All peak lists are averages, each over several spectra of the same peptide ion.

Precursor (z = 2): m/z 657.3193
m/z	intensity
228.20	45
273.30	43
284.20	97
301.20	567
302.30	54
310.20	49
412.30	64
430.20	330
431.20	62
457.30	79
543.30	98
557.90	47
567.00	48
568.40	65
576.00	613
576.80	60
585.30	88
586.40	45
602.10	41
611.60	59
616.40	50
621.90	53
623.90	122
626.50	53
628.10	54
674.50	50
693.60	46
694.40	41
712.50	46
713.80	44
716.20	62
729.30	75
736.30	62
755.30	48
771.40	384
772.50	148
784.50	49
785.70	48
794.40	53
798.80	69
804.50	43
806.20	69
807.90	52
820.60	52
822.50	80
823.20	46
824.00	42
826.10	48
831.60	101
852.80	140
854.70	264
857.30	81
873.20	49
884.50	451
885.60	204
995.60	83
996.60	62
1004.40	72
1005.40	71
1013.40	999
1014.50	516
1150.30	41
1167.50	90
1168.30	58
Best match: YHEIWQFYK
Match confidence: 99%
Calculated monoisotopic mass: 1312.6241 Da | Cleavages seen: 8 of 8 | From protein: Ribonucleoside-diphosphate reductase small chain (suc22, P36603) | Taxon: Schizosaccharomyces pombe | Order taken from the database: none
Fragment assignments: y7+ = 1013.40 | y8++ = 576.00 | b2+ = 301.20 | y7+ 13C = 1014.50 | y6+ = 884.50 | y5+ = 771.40 | b3+ = 430.20 | y6+ 13C = 885.60 | y5+ 13C = 772.50 | b4+ = 543.30 | b8+ = 1167.50 | y4+ = 585.30 | y7-H2O+ = 995.60 | b6+ = 857.30 | y3+ = 457.30 | b5+ = 729.30 | b7+ = 1004.40 | b3-H2O+ = 412.30 | b3+ 13C = 431.20 | y7-H2O+ 13C = 996.60 | b8+ 13C = 1168.30 | y2+ = 310.20 | y4+ 13C = 586.40

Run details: Sample: Schizosaccharomyces pombe. Fragmentation mode: CID. Fragment masses are of low resolution, good to about 0.5 m/z.